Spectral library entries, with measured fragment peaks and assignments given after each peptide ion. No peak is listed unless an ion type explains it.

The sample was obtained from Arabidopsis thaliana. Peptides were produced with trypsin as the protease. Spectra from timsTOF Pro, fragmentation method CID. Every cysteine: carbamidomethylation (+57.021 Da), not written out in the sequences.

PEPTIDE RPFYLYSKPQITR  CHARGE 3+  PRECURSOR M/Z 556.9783
254.165 = 11 (b2)
389.247 = 8 (y3)
517.319 = 27 (y4)
519.282 = 10 (b8-H2O 2+)
614.355 = 24 (y5)
677.382 = 35 (b5)
812.454 = 10 (y7-NH3)
829.500 = 100 (y7)
840.440 = 18 (b6)
910.443 = 30 (b7-NH3)
927.465 = 41 (b7)
ID confidence: 99%

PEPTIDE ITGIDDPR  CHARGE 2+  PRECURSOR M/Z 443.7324
272.164 = 7 (b3)
502.229 = 10 (y4)
615.318 = 9 (y5)
672.341 = 100 (y6)
756.369 = 3 (y7-NH3)
773.388 = 40 (y7)
ID confidence: 95%

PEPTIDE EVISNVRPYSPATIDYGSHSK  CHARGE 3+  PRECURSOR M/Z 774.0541
229.126 = 4 (b2)
342.207 = 18 (b3)
348.159 = 5 (internal PYS)
429.239 = 4 (b4)
440.230 = 6 (y4-H2O)
448.264 = 4 (b8 2+)
498.260 = 4 (internal PATID)
515.256 = 9 (y5)
579.791 = 4 (y11-NH3 2+)
588.296 = 18 (y11 2+)
622.806 = 3 (y12-H2O 2+)
624.338 = 4 (b6-H2O)
631.823 = 6 (y12 2+)
678.334 = 27 (y6)
698.026 = 5 (y19 3+)
713.339 = 5 (y13 2+)
753.369 = 15 (y14-NH3 2+)
768.395 = 17 (prec-NH3 3+)
780.442 = 12 (b7-H2O)
793.362 = 58 (y7)
798.466 = 3 (b7)
830.913 = 4 (y15-H2O 2+)
839.934 = 11 (y15 2+)
889.462 = 11 (y16 2+)
906.451 = 31 (y8)
1007.501 = 9 (y9)
1046.560 = 38 (y19 2+)
1058.581 = 7 (b9)
1145.609 = 4 (b10)
1891.949 = 29 (y17)
1960.978 = 16 (y18-H2O)
1979.002 = 100 (y18)
2074.063 = 19 (y19-H2O)
2092.081 = 99 (y19)
2320.202 = 56 (prec)
ID confidence: 99%